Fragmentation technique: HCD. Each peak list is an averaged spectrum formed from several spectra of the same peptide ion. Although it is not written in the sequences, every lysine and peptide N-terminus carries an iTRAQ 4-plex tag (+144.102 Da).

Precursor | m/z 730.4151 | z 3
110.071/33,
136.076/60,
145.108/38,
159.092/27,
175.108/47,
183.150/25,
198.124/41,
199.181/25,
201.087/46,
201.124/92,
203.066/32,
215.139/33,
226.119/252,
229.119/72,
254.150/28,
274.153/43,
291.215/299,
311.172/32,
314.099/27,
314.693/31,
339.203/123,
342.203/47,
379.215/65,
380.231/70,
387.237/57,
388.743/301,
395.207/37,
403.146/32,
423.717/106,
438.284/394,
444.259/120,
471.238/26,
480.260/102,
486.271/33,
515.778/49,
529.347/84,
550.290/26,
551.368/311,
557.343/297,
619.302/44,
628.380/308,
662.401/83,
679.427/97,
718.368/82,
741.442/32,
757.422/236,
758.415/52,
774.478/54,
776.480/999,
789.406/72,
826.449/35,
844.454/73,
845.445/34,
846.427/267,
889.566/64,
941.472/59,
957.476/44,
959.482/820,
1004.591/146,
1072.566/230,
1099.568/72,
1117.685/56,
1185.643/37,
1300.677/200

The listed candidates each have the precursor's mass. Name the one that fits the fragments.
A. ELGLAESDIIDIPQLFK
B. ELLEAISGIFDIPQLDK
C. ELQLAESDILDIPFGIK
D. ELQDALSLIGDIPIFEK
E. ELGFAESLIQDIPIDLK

Selected: A, ELGLAESDIIDIPQLFK. Per candidate, the matched b and y ions number 20 for A, 4 for B, 4 for C, 3 for D and 4 for E.

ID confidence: firm, 99%
Assignments: 145.108 is whole tag | 198.124 is internal PQ-CO | 201.087 is internal AE | 201.124 is internal DI-CO | 203.066 is internal SD | 226.119 is internal PQ | 229.119 is internal DI | 274.153 is b1 | 291.215 is y1 | 339.203 is internal IPQ | 342.203 is internal DII | 380.231 is y5-NH3++ | 387.237 is b2 | 388.743 is y5++ | 403.146 is internal AESD | 438.284 is y2 | 444.259 is b3 | 486.271 is internal PQLF | 529.347 is a4 | 551.368 is y3 | 557.343 is b4 | 628.380 is b5 | 662.401 is y4-NH3 | 679.427 is y4 | 757.422 is b6 | 758.415 is b6 isotope | 776.480 is y5 | 826.449 is b7-H2O | 844.454 is b7 | 845.445 is b7 isotope | 889.566 is y6 | 941.472 is b8-H2O | 959.482 is b8 | 1004.591 is y7 | 1072.566 is b9 | 1117.685 is y8 | 1185.643 is b10 | 1300.677 is b11